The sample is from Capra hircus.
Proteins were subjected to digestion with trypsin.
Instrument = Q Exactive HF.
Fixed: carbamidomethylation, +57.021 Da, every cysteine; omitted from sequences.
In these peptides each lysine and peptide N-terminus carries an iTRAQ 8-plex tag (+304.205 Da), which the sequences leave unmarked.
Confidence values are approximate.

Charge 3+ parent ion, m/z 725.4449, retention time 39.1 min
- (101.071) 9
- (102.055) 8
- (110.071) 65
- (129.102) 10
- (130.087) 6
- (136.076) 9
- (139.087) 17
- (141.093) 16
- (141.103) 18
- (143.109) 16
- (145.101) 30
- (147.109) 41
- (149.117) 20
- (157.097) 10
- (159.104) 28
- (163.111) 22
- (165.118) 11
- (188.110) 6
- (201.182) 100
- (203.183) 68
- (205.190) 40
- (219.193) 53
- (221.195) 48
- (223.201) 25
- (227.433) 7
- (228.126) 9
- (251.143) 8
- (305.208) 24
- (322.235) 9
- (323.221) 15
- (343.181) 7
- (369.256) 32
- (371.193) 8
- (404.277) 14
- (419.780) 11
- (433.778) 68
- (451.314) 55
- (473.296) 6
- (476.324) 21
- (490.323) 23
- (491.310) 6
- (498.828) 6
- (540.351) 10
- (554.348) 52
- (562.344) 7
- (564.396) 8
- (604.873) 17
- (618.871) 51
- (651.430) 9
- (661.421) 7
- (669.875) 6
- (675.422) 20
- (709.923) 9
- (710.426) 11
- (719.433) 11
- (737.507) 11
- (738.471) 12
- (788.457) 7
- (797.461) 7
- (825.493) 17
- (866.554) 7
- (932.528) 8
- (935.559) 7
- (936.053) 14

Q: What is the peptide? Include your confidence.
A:
* KELQELSSSIK	99%

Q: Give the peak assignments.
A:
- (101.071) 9 [Imm-Q]
- (102.055) 8 [Imm-E]
- (110.071) 65 [n/a]
- (129.102) 10 [n/a]
- (130.087) 6 [n/a]
- (136.076) 9 [n/a]
- (139.087) 17 [n/a]
- (141.093) 16 [n/a]
- (141.103) 18 [n/a]
- (143.109) 16 [n/a]
- (145.101) 30 [n/a]
- (147.109) 41 [n/a]
- (149.117) 20 [n/a]
- (157.097) 10 [n/a]
- (159.104) 28 [n/a]
- (163.111) 22 [n/a]
- (165.118) 11 [n/a]
- (188.110) 6 [n/a]
- (201.182) 100 [n/a]
- (203.183) 68 [n/a]
- (205.190) 40 [n/a]
- (219.193) 53 [n/a]
- (221.195) 48 [n/a]
- (223.201) 25 [n/a]
- (227.433) 7 [n/a]
- (228.126) 9 [n/a]
- (251.143) 8 [n/a]
- (305.208) 24 [cleaved tag]
- (322.235) 9 [n/a]
- (323.221) 15 [n/a]
- (343.181) 7 [n/a]
- (369.256) 32 [b1^2]
- (371.193) 8 [int ELQ]
- (404.277) 14 [n/a]
- (419.780) 11 [n/a]
- (433.778) 68 [b2^2]
- (451.314) 55 [y1]
- (473.296) 6 [n/a]
- (476.324) 21 [n/a]
- (490.323) 23 [b3^2]
- (491.310) 6 [n/a]
- (498.828) 6 [n/a]
- (540.351) 10 [n/a]
- (554.348) 52 [b4^2]
- (562.344) 7 [n/a]
- (564.396) 8 [y2]
- (604.873) 17 [n/a]
- (618.871) 51 [b5^2]
- (651.430) 9 [y3]
- (661.421) 7 [n/a]
- (669.875) 6 [n/a]
- (675.422) 20 [n/a]
- (709.923) 9 [b7-18^2]
- (710.426) 11 [b7-18^2 isotope]
- (719.433) 11 [precursor-18^3]
- (737.507) 11 [b1]
- (738.471) 12 [n/a]
- (788.457) 7 [n/a]
- (797.461) 7 [n/a]
- (825.493) 17 [y5]
- (866.554) 7 [b2]
- (932.528) 8 [n/a]
- (935.559) 7 [n/a]
- (936.053) 14 [n/a]

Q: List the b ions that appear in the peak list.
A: b1, b2, b3, b4 and b5.